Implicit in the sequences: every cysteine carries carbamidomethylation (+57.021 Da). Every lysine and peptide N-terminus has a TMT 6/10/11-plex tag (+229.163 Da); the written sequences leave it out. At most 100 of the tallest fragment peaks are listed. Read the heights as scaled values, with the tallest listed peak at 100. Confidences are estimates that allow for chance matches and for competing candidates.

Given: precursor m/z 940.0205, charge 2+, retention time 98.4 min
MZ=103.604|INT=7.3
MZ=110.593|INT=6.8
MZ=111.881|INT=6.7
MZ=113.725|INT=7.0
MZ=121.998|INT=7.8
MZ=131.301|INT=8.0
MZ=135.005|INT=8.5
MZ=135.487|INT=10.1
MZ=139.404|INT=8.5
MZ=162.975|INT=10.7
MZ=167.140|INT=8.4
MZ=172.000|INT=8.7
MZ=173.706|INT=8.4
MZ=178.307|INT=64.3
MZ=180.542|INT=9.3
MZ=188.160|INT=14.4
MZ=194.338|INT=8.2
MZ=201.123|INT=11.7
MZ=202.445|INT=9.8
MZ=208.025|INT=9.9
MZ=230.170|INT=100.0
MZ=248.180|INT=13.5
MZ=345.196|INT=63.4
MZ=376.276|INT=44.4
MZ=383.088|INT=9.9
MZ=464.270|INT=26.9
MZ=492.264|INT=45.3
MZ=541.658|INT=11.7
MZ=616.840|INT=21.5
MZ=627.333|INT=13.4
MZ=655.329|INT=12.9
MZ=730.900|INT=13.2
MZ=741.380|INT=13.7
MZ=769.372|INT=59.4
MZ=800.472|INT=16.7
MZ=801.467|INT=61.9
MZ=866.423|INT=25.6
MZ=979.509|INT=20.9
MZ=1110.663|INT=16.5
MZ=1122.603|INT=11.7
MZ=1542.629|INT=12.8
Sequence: DFYNPLVPEAQK
Confidence: near certain, 99%
Runners-up: none in contention
PTMs: only the fixed ones | Elemental formula: C82[13C]8H137N17[15N]2O24 | Monoisotopic mass: 1878.0293 Da | Error: -1.5 ppm | Share of listed intensity explained: 59% | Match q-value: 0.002 | Protein match: Claudin-3 (Cldn3, Q9Z0G9) | Position in protein: 145-156 | Taxon: Mus musculus
Fragment ions: 230.17: cleaved tag, 345.20: b_1, 801.47: y_5, 769.37: b_4, 492.26: b_2, 376.28: y_1, 464.27: a_2, 866.42: b_5, 979.51: b_6, 1110.66: y_8, 741.38: a_4, 627.33: a_3, 655.33: b_3

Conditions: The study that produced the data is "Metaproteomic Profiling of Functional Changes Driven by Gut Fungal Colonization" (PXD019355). The sample under study is from Mus musculus. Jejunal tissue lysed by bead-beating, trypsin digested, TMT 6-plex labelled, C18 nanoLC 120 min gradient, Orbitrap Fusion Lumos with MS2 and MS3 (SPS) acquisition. Sample details: material: jejunal tissue. Enzyme used for proteolysis: trypsin. The measurements used Orbitrap Fusion Lumos as the mass spectrometer and HCD for fragmentation.